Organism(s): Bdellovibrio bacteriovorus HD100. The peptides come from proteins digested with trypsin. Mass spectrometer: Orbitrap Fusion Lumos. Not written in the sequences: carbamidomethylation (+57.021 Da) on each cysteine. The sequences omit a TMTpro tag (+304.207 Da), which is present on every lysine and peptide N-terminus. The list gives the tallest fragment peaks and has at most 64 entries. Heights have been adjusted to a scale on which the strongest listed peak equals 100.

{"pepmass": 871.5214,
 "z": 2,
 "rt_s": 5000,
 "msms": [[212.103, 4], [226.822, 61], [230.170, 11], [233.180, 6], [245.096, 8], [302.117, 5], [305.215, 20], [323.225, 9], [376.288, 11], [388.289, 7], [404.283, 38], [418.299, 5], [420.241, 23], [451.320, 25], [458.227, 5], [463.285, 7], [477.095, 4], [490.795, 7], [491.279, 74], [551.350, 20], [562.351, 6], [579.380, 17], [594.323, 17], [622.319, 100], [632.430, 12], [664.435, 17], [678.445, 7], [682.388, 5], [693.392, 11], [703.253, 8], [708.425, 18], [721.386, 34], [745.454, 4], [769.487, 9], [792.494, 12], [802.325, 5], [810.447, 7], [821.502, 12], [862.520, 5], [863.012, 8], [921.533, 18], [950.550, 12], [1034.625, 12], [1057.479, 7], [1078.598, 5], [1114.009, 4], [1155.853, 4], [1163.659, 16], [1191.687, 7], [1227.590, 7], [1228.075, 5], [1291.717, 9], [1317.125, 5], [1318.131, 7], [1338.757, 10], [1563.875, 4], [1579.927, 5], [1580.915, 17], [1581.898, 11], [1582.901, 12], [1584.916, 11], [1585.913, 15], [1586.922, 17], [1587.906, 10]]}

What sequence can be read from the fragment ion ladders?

The precursor is at m/z 871.5214, its charge is 2+, and its neutral mass is 1741.028 Da.

y ladder from the C-terminus, baseline water + proton = 19.018:
y1 451.320: +432.302 = K(+304.21)
y2 579.380: +128.060 = Q
y3 708.425: +129.045 = E
y4 821.502: +113.077 = L/I
y5 950.550: +129.048 = E
y6 1078.598: +128.048 = Q
y7 1191.687: +113.089 = L/I
y8 1338.757: +147.070 = F
Gap from the last y ion to MH+: 403.28 = V with the terminal +304.21

b ladder from the N-terminus, baseline proton = 1.007:
b1 404.283: +403.276 = V with the terminal +304.21
b2 551.350: +147.067 = F
b3 664.435: +113.085 = L/I
b4 792.494: +128.059 = Q
b5 921.533: +129.039 = E
b6 1034.625: +113.092 = L/I
b7 1163.659: +129.034 = E
b8 1291.717: +128.058 = Q
Beyond the last b ion, up to the whole peptide (MH+, less water): 432.31 = K(+304.21)

The peptide assignment is VFLQELEQK, for which the calculated mass is 1741.027 Da. Telling L from I takes more than these masses.

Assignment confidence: 99%
Annotated peaks: [(305.215, "cleaved tag"), (376.288, "a1"), (404.283, "b1"), (451.320, "y1"), (551.350, "b2"), (562.351, "y2-NH3"), (579.380, "y2"), (664.435, "b3"), (708.425, "y3"), (792.494, "b4"), (821.502, "y4"), (862.520, "parent-H2O^2+"), (863.012, "parent-NH3^2+"), (921.533, "b5"), (950.550, "y5"), (1034.625, "b6"), (1078.598, "y6"), (1163.659, "b7"), (1191.687, "y7"), (1291.717, "b8"), (1338.757, "y8")]